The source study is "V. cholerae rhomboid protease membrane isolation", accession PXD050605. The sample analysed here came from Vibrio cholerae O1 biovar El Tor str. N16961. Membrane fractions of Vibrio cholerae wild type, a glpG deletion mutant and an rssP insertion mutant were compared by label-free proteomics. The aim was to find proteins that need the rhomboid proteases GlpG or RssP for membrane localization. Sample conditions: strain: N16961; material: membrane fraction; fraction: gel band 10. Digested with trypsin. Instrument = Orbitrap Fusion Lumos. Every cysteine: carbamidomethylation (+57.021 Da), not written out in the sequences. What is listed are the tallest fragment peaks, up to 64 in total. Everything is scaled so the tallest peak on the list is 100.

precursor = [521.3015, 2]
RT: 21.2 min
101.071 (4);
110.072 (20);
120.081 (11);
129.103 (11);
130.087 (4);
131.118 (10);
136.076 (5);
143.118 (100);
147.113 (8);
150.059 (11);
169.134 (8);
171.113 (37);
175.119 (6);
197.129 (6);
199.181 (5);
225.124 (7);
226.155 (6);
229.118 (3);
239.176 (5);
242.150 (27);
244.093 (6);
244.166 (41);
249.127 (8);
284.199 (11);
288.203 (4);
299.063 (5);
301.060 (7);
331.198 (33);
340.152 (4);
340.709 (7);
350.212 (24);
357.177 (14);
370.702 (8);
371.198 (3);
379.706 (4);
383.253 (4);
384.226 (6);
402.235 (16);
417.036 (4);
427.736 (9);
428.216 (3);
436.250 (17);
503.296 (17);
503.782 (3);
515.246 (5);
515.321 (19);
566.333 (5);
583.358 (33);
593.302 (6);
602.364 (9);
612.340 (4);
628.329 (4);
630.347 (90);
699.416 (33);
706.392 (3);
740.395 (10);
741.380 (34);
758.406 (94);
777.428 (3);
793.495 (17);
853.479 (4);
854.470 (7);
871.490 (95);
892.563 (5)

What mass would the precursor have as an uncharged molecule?
Applying (m/z − 1.00728) × 2 yields 1040.588 Da.

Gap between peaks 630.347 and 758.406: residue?
Gap: 128.059 | Match: glutamine (Q) | Residue mass: 128.059

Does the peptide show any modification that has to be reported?
The answer is no.

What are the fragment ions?
143.118 is a2, 871.490 is y8, 758.406 is y7, 630.347 is y6, 244.166 is y2, 171.113 is b2, 741.380 is y7-17, 331.198 is y3, 242.150 is int. LQ, 515.321 is y5, 436.250 is y8^2, 402.235 is y4, 357.177 is int. LQD, 129.103 is y1-18, 284.199 is b3, 740.395 is y7-18, 427.736 is y8-17^2, 147.113 is y1, 370.702 is y7-18^2, 854.470 is y8-17, 384.226 is y4-18, 226.155 is y2-18, 244.093 is int. QD, 101.071 is imm(Q), 853.479 is y8-18, 379.706 is y7^2, 130.087 is y1-17, 612.340 is y6-18, 428.216 is int. QDIA, 229.118 is int. DI

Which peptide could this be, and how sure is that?
GILQDIASPK
Confidence: near certain
Runners-up: -